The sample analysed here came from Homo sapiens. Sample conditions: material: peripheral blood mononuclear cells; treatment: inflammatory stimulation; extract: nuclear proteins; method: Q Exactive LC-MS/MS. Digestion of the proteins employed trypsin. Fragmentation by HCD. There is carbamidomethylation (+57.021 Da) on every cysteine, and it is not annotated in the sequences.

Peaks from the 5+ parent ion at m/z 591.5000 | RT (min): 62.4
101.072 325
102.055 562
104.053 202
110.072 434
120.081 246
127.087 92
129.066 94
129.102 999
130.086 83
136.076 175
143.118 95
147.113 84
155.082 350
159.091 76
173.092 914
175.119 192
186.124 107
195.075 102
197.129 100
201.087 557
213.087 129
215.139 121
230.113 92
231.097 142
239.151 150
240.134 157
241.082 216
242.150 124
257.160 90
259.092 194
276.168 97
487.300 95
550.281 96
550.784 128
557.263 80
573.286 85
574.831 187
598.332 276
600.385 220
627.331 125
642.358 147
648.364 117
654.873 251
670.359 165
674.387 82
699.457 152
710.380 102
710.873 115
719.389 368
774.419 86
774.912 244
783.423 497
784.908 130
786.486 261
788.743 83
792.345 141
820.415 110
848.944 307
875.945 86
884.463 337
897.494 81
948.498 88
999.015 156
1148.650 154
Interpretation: AEEEIQ(deam)KQTQAMQELHRVELEREK 0.45; or AEEEIQKQ(deam)TQAMQELHRVELEREK 0.40; or AEEEIQKQTQAMQELHRVELEREK isolated at M+1 0.05
Protein: GTPase IMAP family member 4 (GIMAP4, Q9NUV9)
Protein's organism: Homo sapiens
Matched peaks under the best match: Q immonium 101.07, E immonium 102.06, M immonium 104.05, H immonium 110.07, y1-H2O 129.10, y1-NH3 130.09, y1 147.11, a2 173.09, b2 201.09, int. QT 230.11, int. EE-CO 231.10, int. EE-H2O 241.08, int. KQ 257.16, int. EE 259.09, y9²⁺ 598.33, y10²⁺ 654.87, y5 674.39, y11²⁺ 719.39, y12-H2O²⁺ 774.42, y12-NH3²⁺ 774.91, y12²⁺ 783.42, y13²⁺ 848.94, y14-NH3²⁺ 875.95, y14²⁺ 884.46, y15²⁺ 948.50, y16²⁺ 999.02
Likely also present: KLDDTPSGAGKFPAGHSVIQLAR, 4+, precursor 592.07. Ions: y1 175.12, y4 487.30, b5 573.29, y5 600.39, y7 786.49, y11 1148.65